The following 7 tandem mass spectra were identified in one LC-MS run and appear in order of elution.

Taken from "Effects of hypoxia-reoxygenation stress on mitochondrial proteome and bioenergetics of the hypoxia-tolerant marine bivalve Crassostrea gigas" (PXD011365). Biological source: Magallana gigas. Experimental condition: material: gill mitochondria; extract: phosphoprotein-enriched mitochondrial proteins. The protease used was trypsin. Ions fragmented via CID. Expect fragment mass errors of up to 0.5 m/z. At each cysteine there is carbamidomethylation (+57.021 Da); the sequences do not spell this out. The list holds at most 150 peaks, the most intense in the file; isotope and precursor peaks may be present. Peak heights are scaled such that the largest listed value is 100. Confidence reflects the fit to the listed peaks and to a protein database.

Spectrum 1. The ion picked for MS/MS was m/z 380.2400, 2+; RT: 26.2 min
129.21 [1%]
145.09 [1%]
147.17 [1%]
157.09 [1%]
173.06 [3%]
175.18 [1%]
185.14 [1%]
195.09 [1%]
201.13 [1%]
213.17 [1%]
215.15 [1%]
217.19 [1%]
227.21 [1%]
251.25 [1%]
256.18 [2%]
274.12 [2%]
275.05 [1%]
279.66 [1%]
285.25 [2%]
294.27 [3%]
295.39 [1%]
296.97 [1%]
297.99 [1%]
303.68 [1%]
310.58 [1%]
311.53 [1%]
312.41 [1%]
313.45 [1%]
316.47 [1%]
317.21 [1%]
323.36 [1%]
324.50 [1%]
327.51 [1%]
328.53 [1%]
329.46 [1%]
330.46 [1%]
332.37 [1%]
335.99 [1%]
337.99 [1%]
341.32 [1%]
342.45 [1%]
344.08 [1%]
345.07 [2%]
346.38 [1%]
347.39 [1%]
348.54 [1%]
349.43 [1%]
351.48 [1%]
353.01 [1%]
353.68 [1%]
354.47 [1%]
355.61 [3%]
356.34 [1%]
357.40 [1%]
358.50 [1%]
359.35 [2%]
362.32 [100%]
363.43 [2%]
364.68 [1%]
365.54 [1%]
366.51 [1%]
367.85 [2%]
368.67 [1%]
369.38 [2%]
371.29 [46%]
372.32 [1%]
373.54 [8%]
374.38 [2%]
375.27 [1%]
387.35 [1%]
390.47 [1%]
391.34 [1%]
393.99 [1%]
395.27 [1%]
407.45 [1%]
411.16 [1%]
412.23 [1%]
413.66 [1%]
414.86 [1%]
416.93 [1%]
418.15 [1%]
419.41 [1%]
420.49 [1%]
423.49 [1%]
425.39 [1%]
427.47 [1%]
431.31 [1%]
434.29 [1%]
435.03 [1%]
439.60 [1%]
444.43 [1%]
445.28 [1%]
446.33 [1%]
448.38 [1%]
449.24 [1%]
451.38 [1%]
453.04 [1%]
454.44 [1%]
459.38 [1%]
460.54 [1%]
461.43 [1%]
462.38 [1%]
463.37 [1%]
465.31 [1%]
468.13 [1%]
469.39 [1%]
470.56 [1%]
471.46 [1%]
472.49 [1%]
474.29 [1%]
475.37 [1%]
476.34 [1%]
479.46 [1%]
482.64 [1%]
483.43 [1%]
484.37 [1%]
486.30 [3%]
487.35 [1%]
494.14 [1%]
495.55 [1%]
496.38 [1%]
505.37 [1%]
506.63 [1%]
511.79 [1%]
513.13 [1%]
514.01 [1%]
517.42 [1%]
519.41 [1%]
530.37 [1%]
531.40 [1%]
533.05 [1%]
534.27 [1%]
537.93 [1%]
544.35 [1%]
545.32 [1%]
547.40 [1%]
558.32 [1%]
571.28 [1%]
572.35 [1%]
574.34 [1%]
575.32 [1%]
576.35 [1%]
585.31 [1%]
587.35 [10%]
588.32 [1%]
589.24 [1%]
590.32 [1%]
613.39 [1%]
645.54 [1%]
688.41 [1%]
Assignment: ATTLVVR, very strong, 98%
Matched intensity: 25% | Order not fixed by the main ion series: A1-T2, T3-R7
Assigned peaks:
173.06 → b2
285.25 → y5-H2O²⁺
294.27 → y5²⁺
371.29 → parent-H2O²⁺
587.35 → y5
588.32 → y5 13C

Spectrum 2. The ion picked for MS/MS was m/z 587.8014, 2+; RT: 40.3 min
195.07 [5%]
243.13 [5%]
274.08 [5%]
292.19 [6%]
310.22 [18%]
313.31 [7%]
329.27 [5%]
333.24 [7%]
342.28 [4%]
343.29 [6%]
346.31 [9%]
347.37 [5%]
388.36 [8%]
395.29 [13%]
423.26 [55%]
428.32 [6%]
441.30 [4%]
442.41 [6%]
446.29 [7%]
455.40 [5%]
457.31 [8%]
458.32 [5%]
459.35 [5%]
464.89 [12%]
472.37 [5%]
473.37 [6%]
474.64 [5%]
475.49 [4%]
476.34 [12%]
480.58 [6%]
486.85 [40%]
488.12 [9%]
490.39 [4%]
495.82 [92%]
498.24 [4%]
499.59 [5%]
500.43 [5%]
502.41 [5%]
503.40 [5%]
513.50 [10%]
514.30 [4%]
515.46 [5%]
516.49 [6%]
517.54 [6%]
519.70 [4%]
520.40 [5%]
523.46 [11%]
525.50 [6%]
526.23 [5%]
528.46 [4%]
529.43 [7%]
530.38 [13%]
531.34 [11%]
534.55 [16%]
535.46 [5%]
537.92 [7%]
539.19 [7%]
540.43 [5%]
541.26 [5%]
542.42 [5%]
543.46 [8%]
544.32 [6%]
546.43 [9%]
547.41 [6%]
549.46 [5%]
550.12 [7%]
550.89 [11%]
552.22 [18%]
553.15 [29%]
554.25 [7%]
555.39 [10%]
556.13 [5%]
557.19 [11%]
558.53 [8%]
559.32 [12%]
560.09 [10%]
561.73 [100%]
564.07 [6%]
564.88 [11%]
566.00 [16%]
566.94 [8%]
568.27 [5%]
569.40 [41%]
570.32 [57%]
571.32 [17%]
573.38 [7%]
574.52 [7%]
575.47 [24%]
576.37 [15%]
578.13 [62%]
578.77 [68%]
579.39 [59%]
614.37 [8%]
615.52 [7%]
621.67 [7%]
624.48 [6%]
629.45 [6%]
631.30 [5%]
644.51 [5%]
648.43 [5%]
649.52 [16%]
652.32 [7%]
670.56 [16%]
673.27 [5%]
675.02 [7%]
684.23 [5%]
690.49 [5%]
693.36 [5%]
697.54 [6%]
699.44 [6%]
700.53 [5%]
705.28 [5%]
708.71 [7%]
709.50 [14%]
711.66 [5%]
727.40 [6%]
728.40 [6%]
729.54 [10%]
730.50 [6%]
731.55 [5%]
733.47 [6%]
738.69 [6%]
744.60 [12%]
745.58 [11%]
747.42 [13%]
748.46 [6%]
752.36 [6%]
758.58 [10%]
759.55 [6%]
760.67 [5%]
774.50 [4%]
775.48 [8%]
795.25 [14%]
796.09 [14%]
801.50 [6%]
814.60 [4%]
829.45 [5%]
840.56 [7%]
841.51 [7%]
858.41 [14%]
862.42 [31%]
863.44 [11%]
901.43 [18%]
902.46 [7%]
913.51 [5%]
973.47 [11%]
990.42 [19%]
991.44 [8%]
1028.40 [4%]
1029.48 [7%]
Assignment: AIQDGDVETVK, strong, 95%
Matched intensity: 18% | Order not fixed by the main ion series: A1-I2, G5-D6, E8-V10
Assigned peaks:
313.31 → b3
428.32 → b4
476.34 → y4
495.82 → y9²⁺
575.47 → y5
578.77 → parent-H2O²⁺
699.44 → b7
747.42 → y7
748.46 → y7 13C
862.42 → y8
863.44 → y8 13C
973.47 → y9-NH3
990.42 → y9
991.44 → y9 13C
1028.40 → b10

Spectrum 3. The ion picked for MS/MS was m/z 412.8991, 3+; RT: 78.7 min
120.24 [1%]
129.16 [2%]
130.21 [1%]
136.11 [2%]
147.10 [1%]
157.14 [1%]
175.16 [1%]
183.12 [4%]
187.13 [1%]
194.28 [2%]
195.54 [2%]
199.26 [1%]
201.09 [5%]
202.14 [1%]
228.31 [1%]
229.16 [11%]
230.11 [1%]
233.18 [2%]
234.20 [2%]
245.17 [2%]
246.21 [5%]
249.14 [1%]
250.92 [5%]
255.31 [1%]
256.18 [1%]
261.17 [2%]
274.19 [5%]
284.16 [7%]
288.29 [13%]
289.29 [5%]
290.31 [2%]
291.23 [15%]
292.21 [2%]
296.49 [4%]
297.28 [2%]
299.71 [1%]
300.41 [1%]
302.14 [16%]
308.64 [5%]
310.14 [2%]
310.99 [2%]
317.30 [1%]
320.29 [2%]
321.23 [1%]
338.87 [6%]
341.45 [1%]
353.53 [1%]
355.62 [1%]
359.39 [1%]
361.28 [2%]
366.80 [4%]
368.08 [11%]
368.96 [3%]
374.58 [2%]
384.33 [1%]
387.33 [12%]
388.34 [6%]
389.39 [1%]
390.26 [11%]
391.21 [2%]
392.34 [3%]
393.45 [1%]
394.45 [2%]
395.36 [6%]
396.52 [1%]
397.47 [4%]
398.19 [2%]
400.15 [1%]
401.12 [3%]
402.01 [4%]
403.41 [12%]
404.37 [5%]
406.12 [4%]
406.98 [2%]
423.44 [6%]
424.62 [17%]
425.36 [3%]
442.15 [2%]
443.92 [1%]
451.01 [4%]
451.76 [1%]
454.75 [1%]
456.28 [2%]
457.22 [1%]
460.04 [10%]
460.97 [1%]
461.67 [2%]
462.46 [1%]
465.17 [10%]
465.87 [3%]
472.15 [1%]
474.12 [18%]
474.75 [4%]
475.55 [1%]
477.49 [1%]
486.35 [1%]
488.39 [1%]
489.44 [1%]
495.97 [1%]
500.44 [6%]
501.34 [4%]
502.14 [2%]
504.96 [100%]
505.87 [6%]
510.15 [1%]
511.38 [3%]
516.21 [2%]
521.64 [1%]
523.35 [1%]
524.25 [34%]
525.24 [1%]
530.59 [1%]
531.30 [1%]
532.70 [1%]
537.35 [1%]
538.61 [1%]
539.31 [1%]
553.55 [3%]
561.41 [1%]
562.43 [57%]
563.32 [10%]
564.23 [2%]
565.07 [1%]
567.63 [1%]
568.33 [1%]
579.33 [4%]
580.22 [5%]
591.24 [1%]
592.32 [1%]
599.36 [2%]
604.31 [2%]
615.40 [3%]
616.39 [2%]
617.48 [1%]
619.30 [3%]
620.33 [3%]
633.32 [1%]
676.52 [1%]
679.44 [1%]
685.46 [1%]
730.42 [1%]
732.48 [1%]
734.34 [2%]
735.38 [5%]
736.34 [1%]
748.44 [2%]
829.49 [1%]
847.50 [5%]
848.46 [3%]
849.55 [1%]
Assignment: LDYLKDVVGSK, very strong, 99%
Matched intensity: 40% | Order not fixed by the main ion series: L4-K5, D6-V7, G9-K11
Assigned peaks:
229.16 → b2
291.23 → y3
390.26 → y4
391.21 → y4 13C
392.34 → b3
393.45 → b3 13C
423.44 → y8²⁺
424.62 → b7²⁺
465.17 → b8-H2O²⁺ or b8-NH3²⁺
474.12 → b8²⁺
504.96 → y9²⁺
562.43 → y10²⁺
604.31 → y6
847.50 → b7
848.46 → b7 13C

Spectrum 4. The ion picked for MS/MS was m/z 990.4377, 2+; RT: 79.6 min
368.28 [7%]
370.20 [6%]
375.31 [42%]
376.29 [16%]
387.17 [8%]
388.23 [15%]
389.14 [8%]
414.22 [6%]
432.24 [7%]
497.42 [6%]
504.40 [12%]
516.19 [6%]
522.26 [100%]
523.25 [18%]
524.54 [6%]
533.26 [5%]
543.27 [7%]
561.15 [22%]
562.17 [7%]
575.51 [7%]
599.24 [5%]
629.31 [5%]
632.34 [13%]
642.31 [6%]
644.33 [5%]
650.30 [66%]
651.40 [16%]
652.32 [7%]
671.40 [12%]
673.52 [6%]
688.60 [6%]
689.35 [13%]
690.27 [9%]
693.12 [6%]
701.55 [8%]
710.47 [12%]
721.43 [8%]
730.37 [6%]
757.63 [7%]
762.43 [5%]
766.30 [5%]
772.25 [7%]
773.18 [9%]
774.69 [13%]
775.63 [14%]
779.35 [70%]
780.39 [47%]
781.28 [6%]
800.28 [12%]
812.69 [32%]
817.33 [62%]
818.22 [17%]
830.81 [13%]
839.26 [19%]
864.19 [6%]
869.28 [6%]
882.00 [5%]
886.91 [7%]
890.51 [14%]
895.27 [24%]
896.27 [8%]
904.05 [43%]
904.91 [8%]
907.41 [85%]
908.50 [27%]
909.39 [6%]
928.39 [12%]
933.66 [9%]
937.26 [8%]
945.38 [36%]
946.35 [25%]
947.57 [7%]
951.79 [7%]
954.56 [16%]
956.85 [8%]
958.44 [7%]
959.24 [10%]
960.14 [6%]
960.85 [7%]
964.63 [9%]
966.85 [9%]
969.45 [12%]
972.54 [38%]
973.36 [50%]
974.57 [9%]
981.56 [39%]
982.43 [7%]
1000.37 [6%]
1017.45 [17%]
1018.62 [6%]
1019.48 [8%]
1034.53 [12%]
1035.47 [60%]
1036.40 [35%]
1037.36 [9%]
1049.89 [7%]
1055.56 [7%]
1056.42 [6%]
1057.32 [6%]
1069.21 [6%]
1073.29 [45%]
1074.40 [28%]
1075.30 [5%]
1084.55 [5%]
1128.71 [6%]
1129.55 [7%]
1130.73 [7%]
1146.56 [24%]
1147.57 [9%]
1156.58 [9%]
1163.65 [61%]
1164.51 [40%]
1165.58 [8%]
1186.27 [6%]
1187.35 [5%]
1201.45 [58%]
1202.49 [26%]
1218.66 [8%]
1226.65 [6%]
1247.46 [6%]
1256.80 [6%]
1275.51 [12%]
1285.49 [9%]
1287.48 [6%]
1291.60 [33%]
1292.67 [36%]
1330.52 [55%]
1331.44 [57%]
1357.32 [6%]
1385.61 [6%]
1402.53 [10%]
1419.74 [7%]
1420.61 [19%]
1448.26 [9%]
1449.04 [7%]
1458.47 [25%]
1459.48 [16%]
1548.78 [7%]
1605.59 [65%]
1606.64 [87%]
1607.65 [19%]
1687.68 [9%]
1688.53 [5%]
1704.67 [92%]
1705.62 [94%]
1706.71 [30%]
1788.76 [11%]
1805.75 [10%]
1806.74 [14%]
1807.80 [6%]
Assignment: [Acetyl]-MEEEQQQQQEQFVTR, very strong, 99%
Matched intensity: 60% | Order not fixed by the main ion series: none
Assigned peaks:
375.31 → y3
414.22 → b3-H2O
432.24 → b3
522.26 → y4
523.25 → y4 13C
543.27 → b4-H2O
561.15 → b4
562.17 → b4 13C
632.34 → y5-H2O
650.30 → y5
651.40 → y5 13C
689.35 → b5
710.47 → y11²⁺
762.43 → y6-NH3
779.35 → y6
800.28 → b6-NH3
817.33 → b6
818.22 → b6 13C
839.26 → y13²⁺
904.05 → y14²⁺
907.41 → y7
908.50 → y7 13C
928.39 → b7-NH3
945.38 → b7
946.35 → b7 13C
981.56 → parent-H2O²⁺
1017.45 → y8-H2O
1018.62 → y8-H2O 13C
1035.47 → y8
1036.40 → y8 13C
1073.29 → b8
1074.40 → b8 13C
1146.56 → y9-NH3
1147.57 → y9-NH3 13C
1163.65 → y9
1164.51 → y9 13C
1201.45 → b9
1202.49 → b9 13C
1291.60 → y10
1330.52 → b10
1419.74 → y11
1458.47 → b11
1459.48 → b11 13C
1548.78 → y12
1605.59 → b12
1687.68 → b13-NH3
1688.53 → b13-NH3 13C
1704.67 → b13
1705.62 → b13 13C
1788.76 → y14-H2O or b14-NH3
1805.75 → b14
1806.74 → y14
1807.80 → y14 13C

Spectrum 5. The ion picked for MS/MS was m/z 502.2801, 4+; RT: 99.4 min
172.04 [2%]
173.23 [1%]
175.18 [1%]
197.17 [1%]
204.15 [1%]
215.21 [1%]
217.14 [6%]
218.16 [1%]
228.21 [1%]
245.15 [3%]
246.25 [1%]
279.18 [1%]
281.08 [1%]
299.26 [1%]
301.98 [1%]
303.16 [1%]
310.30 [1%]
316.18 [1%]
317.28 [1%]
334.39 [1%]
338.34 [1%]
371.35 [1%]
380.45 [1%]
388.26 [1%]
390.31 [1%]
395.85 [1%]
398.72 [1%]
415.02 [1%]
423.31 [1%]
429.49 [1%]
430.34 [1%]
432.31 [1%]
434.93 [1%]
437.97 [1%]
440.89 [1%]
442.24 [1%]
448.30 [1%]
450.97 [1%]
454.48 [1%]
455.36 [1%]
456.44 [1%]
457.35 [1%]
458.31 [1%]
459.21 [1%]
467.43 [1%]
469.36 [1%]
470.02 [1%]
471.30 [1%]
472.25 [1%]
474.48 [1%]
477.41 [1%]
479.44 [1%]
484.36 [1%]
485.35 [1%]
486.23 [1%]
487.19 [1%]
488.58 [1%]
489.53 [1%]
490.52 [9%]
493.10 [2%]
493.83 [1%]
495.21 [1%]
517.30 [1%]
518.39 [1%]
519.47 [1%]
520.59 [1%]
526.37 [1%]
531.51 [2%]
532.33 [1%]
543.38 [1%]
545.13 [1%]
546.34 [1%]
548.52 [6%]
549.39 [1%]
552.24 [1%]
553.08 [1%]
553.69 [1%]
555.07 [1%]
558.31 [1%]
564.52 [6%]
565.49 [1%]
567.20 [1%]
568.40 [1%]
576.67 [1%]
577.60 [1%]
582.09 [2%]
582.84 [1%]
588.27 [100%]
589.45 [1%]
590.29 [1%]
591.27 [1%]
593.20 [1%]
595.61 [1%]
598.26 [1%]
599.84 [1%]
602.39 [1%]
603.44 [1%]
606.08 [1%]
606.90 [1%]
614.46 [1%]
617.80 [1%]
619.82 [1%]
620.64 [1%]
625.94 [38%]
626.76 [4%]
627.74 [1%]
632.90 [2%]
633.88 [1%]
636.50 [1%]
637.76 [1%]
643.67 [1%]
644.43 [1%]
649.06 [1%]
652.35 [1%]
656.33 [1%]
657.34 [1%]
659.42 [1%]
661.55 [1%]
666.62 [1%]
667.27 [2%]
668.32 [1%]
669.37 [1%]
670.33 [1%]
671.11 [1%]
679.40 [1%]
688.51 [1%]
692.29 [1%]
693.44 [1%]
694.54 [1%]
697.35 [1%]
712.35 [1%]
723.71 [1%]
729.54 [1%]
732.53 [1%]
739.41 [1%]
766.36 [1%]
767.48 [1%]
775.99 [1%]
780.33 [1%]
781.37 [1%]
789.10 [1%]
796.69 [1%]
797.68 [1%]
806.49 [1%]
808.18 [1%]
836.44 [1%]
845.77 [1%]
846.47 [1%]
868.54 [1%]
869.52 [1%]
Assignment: MLAVDHEDVKPDILILGK, strong, 90%
Matched intensity: 71% | Order not fixed by the main ion series: D5-D8, V9-K18
Assigned peaks:
217.14 → a2
245.15 → b2
531.51 → y14³⁺
548.52 → y10²⁺
564.52 → y15³⁺
588.27 → y16³⁺
625.94 → y17³⁺

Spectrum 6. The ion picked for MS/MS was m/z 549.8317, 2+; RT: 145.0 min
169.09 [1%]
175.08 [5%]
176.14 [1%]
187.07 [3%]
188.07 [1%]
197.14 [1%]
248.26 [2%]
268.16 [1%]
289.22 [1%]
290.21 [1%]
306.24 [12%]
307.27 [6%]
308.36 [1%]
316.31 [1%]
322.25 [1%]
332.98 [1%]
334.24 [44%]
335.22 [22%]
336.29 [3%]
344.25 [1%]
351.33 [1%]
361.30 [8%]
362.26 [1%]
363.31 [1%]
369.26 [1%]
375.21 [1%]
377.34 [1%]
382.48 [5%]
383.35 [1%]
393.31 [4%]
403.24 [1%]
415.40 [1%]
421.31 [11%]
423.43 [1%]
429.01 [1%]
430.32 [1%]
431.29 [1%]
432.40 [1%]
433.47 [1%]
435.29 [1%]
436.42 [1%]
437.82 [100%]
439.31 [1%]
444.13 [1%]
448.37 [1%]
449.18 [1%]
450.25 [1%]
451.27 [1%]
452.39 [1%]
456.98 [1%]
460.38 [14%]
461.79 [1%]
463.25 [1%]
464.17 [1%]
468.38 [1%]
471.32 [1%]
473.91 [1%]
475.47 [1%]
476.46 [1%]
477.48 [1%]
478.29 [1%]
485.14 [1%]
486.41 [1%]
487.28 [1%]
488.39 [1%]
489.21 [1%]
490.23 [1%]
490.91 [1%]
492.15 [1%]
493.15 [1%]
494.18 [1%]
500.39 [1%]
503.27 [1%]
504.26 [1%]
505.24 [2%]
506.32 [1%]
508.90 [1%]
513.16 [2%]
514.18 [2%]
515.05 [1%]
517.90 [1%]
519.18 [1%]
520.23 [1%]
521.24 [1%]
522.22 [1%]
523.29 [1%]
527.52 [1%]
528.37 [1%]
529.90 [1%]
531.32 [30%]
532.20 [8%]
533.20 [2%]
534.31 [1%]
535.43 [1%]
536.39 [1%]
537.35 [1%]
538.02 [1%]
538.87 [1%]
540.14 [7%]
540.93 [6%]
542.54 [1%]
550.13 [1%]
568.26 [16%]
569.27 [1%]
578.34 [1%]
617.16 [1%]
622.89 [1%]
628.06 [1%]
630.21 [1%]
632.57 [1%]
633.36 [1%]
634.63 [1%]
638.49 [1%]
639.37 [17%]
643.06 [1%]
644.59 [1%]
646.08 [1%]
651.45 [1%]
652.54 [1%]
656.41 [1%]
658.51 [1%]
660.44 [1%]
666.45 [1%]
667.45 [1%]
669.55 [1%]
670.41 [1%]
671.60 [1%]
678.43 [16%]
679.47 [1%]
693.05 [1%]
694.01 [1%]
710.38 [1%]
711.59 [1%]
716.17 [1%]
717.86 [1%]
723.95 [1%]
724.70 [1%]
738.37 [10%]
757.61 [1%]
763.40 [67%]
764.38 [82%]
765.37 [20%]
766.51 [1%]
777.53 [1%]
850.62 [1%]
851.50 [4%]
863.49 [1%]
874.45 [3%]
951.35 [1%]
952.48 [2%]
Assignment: [Gln->pyro-Glu]-QIPVFAVITK, very strong, 99%
Matched intensity: 39% | Order not fixed by the main ion series: Q1-I2, P3-V4
Assigned peaks:
361.30 → y3
362.26 → y3 13C
393.31 → a4
421.31 → b4
437.82 → y8²⁺
460.38 → y4
531.32 → y5
532.20 → y5 13C
568.26 → b5
569.27 → b5 13C
639.37 → b6
678.43 → y6
679.47 → y6 13C
738.37 → b7
851.50 → b8
874.45 → y8
952.48 → b9

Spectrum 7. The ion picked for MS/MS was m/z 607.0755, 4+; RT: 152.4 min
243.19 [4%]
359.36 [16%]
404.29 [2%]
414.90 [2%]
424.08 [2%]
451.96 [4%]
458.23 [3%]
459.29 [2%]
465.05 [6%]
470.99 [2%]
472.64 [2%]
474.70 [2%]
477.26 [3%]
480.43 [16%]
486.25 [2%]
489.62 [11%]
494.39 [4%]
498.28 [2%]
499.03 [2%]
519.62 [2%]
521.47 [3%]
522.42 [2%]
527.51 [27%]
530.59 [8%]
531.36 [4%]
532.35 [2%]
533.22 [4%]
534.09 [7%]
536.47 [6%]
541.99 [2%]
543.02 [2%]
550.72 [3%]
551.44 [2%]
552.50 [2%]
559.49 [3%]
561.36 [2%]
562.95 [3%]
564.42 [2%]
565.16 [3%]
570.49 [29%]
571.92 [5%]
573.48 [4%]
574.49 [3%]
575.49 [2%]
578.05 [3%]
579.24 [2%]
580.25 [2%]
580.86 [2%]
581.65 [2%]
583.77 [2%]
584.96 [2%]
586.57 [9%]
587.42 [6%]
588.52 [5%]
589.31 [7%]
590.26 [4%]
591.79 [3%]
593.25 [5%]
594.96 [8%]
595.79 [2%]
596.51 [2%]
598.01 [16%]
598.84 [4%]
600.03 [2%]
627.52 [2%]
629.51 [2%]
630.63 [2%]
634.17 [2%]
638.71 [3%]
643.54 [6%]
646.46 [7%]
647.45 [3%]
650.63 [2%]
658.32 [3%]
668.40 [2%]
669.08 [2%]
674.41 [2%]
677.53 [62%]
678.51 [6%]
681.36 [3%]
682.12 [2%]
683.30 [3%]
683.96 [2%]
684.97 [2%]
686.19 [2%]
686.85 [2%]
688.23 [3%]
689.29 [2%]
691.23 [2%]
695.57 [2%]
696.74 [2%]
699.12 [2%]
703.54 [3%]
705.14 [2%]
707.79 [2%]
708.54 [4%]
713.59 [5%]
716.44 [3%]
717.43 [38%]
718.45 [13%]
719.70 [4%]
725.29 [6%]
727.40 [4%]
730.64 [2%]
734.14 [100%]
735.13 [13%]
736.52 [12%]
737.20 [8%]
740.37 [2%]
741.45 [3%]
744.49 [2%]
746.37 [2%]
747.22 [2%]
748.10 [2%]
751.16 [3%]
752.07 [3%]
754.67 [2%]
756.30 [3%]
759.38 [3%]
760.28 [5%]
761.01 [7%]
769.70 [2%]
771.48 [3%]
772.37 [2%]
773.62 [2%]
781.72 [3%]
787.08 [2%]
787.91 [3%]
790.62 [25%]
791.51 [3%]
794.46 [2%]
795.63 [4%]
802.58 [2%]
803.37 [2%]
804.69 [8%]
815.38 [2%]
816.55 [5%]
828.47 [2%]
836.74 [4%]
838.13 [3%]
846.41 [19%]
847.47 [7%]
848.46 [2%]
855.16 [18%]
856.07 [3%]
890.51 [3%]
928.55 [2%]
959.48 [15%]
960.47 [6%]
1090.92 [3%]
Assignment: KLNKPSIDIDNDILEPMWGVK, very strong, 99%
Matched intensity: 47% | Order not fixed by the main ion series: K1-D12, P16-K21
Assigned peaks:
359.36 → y6²⁺
480.43 → y8²⁺
489.62 → b13³⁺ or y4
527.51 → b14³⁺
570.49 → b15³⁺
677.53 → b12²⁺
717.43 → y6
718.45 → y6 13C
734.14 → b13²⁺
790.62 → b14²⁺
846.41 → y7
847.47 → y7 13C
855.16 → b15²⁺
959.48 → y8
960.47 → y8 13C